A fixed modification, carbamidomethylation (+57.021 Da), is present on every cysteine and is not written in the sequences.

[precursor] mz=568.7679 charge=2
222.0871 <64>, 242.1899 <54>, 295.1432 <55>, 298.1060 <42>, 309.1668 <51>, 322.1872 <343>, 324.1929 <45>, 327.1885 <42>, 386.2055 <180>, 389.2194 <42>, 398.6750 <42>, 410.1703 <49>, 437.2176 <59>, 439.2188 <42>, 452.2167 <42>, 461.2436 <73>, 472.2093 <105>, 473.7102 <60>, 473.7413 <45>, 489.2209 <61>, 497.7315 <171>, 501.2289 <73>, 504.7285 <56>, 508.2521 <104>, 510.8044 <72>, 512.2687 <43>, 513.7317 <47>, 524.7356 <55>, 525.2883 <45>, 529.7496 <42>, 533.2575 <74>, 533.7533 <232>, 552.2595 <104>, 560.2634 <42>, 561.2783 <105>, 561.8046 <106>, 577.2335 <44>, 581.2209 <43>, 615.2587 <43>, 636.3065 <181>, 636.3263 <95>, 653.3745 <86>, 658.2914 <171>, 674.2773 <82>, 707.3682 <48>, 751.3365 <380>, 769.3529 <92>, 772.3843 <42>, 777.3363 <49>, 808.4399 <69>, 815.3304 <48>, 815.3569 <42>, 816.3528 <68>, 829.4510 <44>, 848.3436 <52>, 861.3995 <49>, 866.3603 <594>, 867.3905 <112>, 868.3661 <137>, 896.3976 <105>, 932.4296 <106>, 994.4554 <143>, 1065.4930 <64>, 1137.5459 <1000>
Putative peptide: AAKDDQADFR (99%)
Molecular formula: C47H73N15O18 | Precursor error: -4.0 ppm | Intensity explained: 38% | Backbone bonds with an ion: 8 of 9 | Protein match: non-specific serine/threonine protein kinase (EDS130_LOCUS7710, A0A813X2V2) | Measured neutral mass: 1135.521 Da
Annotated peaks: y7 at 866.3603, y6 at 751.3365, y2 at 322.1872, y5 at 636.3065, b4 at 386.2055, y8 2+ at 497.7315, y8 at 994.4554, y4 at 508.2521, y9 2+ at 533.2575, b5 at 501.2289, y9 at 1065.4930, y8-NH3 2+ at 489.2209, y3 at 437.2176, y9-NH3 2+ at 524.7356, y7-H2O at 848.3436, precursor-NH3 2+ at 560.2634, b8 at 815.3569

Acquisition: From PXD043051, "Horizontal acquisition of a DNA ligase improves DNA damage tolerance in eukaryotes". The sample was prepared from Adineta vaga. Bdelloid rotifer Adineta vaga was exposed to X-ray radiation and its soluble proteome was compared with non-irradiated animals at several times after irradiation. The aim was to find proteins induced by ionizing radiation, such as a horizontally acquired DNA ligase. Recorded for this sample: material: whole animal soluble protein extract. Peptides were generated by digestion with trypsin. Spectra from timsTOF Pro.